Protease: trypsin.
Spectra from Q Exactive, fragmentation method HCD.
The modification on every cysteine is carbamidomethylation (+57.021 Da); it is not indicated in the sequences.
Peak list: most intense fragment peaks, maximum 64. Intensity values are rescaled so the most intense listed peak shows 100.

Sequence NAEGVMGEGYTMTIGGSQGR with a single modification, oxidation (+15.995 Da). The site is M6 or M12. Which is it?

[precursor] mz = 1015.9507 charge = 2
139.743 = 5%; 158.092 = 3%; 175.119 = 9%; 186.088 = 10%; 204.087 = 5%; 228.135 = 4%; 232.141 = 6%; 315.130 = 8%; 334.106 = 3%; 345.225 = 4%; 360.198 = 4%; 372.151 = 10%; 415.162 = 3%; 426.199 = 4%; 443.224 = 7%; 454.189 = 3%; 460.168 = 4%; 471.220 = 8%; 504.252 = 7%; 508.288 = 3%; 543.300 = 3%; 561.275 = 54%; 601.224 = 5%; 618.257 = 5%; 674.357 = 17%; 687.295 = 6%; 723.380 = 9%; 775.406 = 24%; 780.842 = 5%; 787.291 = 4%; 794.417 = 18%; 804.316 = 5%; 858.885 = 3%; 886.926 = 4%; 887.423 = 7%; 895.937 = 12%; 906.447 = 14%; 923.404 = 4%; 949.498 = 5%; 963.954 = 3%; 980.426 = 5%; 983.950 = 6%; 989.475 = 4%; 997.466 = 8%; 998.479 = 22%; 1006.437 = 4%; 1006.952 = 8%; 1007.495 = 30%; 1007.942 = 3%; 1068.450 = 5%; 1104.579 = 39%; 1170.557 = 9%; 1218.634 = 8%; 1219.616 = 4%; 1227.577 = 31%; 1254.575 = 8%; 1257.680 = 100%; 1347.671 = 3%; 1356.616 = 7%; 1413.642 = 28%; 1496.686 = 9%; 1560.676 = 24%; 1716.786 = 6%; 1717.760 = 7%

It is M6, and not M12, that fits y10 at 1007.495, y12 at 1227.577 and y14 at 1413.642. Assigned site M6: NAEGVM[Oxidation]GEGYTMTIGGSQGR.

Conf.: 0.99
Fragment matches: {"175.119": "y1", "232.141": "y2", "360.198": "y3", "504.252": "y5", "561.275": "y6", "674.357": "y7", "775.406": "y8", "906.447": "y9", "1007.495": "y10", "1170.557": "y11", "1227.577": "y12", "1356.616": "y13", "1413.642": "y14", "1560.676": "y15", "780.842": "y15^2", "858.885": "y17^2", "923.404": "y18^2", "186.088": "b2", "315.130": "b3", "372.151": "b4", "471.220": "b5", "618.257": "b6", "804.316": "b8", "989.475": "y10-H2O", "1496.686": "y15-CH4SO", "454.189": "b5-NH3", "601.224": "b6-NH3", "787.291": "b8-NH3", "158.092": "a2", "443.224": "a5", "983.950": "precursor-CH4SO^2", "1006.952": "precursor-H2O^2", "228.135": "int IGG", "334.106": "int M[Oxidation]GE"}